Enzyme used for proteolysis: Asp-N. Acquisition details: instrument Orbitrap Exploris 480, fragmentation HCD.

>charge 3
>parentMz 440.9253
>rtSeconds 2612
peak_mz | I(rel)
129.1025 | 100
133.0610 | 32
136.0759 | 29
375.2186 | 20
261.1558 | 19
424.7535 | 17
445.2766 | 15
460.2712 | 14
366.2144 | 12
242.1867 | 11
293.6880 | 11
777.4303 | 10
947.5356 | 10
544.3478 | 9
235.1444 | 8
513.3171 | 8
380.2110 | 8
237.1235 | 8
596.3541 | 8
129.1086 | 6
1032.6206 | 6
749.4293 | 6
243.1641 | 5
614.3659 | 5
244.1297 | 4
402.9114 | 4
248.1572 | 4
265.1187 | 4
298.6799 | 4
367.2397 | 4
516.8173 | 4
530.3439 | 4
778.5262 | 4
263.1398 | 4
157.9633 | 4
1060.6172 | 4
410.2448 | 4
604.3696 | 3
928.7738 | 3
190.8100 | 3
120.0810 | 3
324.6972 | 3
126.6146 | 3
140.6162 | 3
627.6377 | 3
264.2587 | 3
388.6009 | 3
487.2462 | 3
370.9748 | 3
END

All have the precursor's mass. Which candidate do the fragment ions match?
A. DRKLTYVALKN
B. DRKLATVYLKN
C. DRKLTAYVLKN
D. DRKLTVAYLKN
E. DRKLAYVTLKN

A; DRKLTYVALKN. Number of matched b and y ions: 9 for A, 5 for B, 6 for C, 6 for D and 5 for E.

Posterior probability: 0.99
Fragment annotation:
- 133.06: y1
- 261.16: y2
- 445.28: y4
- 544.35: y5
- 513.32: b4
- 614.37: b5
- 777.43: b6
- 947.54: b8
- 1060.62: b9
- 244.13: y2-NH3
- 1032.62: y9-NH3
- 248.16: b4-H2O++
- 596.35: b5-H2O
- 298.68: b5-H2O++
- 380.21: b6-H2O++
- 749.43: a6
- 136.08: Y immonium